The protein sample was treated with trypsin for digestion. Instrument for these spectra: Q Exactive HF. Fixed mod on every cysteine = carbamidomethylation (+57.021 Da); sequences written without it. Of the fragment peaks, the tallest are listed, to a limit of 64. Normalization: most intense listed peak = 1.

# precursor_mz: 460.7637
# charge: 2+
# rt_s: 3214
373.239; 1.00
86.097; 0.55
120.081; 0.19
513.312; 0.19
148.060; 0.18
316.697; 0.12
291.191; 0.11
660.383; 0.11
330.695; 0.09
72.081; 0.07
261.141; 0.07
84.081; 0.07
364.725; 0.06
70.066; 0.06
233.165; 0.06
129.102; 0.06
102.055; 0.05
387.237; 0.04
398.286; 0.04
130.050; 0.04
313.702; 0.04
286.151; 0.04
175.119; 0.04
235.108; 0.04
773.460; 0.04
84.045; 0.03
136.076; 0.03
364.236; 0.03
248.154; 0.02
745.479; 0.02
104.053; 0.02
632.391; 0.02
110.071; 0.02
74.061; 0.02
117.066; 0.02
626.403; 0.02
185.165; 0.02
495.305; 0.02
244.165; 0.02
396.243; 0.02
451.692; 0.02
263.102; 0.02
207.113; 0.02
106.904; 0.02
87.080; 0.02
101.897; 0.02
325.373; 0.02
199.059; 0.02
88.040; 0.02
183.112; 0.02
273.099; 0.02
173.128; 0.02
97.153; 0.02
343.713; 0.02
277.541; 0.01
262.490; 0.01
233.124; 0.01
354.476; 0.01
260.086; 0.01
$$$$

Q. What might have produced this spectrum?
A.
#1 RLKDFLE: 95%

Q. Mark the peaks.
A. 148.060 = y1; 261.141 = y2; 398.286 = b3; 513.312 = b4; 660.383 = b5; 330.695 = b5^2+; 773.460 = b6; 387.237 = b6^2+; 130.050 = y1-H2O; 495.305 = b4-H2O; 248.154 = b4-H2O^2+; 84.045 = imm(E-H2O); 84.081 = imm(K-NH3); 86.097 = imm(L/I); 88.040 = imm(D); 102.055 = imm(E); 120.081 = imm(F)

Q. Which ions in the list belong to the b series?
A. b3, b4, b5 and b6.

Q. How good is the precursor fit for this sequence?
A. m/z (calc) = 460.7636; error = +0.1 ppm.